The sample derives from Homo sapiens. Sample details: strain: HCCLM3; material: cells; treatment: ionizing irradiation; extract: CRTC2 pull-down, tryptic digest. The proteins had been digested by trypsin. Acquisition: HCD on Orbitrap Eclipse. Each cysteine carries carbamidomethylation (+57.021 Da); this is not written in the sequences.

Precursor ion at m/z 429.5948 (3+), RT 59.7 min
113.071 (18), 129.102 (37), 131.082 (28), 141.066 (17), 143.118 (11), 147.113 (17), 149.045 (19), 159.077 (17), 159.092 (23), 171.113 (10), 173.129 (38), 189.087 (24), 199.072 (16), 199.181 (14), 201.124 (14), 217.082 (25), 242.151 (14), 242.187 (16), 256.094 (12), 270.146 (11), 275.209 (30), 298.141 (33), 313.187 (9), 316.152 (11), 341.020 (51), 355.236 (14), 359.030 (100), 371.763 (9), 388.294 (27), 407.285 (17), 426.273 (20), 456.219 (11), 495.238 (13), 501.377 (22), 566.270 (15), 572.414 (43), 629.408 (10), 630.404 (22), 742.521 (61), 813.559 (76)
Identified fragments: 147.113 -> y1, 275.209 -> y2, 388.294 -> y3, 501.377 -> y4, 572.414 -> y5, 742.521 -> y7, 371.763 -> y7²⁺, 813.559 -> y8, 407.285 -> y8²⁺, 159.077 -> b2, 129.102 -> y1-H2O, 141.066 -> b2-H2O, 256.094 -> b3-H2O, 131.082 -> a2, 242.151 -> AGL internal, 298.141 -> DTV-H2O internal, 313.187 -> AGLA internal, 316.152 -> DTV internal, 355.236 -> GLAL internal
Possible identities:
#1 GTDTVAGLALIKK | confident
Modified residues: none
Chemical formula: C57H103N15O18
Precursor mass error: +1.6 ppm
Intensity explained: 51%
Cleavages seen: 8 of 12
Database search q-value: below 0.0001
Protein: Nicotinamide phosphoribosyltransferase (NAMPT, P43490)
Taxon: Homo sapiens
Neutral mass: 1285.763 Da